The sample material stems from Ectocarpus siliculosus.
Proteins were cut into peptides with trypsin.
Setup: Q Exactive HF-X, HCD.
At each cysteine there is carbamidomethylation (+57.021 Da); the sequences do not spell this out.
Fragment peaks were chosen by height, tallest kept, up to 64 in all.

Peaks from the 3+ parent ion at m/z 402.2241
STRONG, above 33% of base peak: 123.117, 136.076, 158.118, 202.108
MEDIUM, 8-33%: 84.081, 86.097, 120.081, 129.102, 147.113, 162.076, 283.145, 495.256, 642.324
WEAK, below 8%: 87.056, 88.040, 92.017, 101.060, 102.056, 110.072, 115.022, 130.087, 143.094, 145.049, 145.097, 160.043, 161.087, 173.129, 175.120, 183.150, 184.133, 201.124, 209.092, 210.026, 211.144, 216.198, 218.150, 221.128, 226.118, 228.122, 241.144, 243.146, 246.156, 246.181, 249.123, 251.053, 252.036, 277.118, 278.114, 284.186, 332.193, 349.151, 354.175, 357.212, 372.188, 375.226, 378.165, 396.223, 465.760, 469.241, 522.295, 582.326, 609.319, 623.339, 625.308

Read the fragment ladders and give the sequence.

The precursor m/z of 402.2241 at charge 3+ translates to a neutral mass of 1203.650 Da.

In the y series, reading runs from the C-terminus and begins at water plus a proton (19.018):
y1 147.113: +128.095 = K
y2 246.181: +99.068 = V
y3 375.226: +129.045 = E
y4 522.295: +147.069 = F
y5 623.339: +101.044 = T
The last y ion falls 581.32 short of MH+, which corresponds to a gap that this step does not resolve

b series, read from the N-terminus, beginning at a proton (1.007):
b2 243.146: +242.139 = a mass that would fit E + L/I, or K + N
b3 372.188: +129.042 = E
b4 469.241: +97.053 = P
b5 582.326: +113.085 = L/I

From these steps alone: [242.139 Da]EPLTFEVK. Any L could be I.

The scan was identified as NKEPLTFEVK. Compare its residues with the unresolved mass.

- NK: calculated 242.138, observed 242.139
Whole peptide: calculated 1203.650 Da, measured 1203.650.

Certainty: 99%
Ion assignments: imm. K-NH3 = 84.08 | imm. L/I = 86.10 | a1 = 87.06 | imm. E = 102.06 | imm. F = 120.08 | y1-H2O = 129.10 | y1-NH3 = 130.09 | y1 = 147.11 | b2-NH3 = 226.12 | b2 = 243.15 | y2 = 246.18 | b3-H2O = 354.18 | y3-H2O = 357.21 | b3 = 372.19 | y3 = 375.23 | int TFE = 378.17 | p-H2O^3 = 396.22 | b4 = 469.24 | y4 = 522.30 | b5 = 582.33 | y5 = 623.34